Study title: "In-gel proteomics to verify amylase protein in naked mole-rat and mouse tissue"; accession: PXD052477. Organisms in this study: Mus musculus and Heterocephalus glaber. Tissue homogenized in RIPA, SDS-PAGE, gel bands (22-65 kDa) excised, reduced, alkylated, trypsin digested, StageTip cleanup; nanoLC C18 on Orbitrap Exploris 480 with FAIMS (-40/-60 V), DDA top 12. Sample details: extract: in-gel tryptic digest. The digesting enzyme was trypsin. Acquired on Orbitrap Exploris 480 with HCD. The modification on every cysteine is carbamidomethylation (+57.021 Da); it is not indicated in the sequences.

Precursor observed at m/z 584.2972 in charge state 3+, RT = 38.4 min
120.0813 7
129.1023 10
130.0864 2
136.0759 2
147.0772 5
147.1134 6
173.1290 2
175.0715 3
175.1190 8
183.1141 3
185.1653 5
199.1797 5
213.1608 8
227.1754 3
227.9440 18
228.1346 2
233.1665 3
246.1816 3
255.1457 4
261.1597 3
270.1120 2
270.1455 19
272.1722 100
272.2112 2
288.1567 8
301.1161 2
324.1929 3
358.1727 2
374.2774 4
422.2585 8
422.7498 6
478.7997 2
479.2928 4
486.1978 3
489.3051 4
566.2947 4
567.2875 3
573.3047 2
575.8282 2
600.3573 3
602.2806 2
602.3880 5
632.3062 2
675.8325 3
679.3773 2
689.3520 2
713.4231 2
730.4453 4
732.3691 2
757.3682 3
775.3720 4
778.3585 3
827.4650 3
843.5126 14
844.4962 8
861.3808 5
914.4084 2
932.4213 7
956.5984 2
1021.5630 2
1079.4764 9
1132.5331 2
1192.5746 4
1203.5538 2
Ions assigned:
175.1190  y1 +R
272.1722  y2 +P
573.3047  y5 +SVD
775.3720  y6 +W(+15.99)
1132.5331  y10
1203.5538  y11 +A
602.2806  y11²⁺
675.8325  y12²⁺ +F
732.3691  y13²⁺ +I
175.0715  b2 +SS
288.1567  b3 +I
255.1457  y2-NH3
757.3682  y6-H2O
270.1455  b3-H2O
147.0772  a2
199.1797  II-CO internal
227.1754  II internal
233.1665  IF-CO internal
261.1597  IF internal
301.1161  AGGD internal
358.1727  GGDK internal
120.0813  imm F
What it could be:
1) SSIIFAGGDKW(+15.99)SVDPR, fairly high
Chemical formula: C78H119N21O25
Explained intensity: 50%
Backbone bonds with an ion: 9 of 15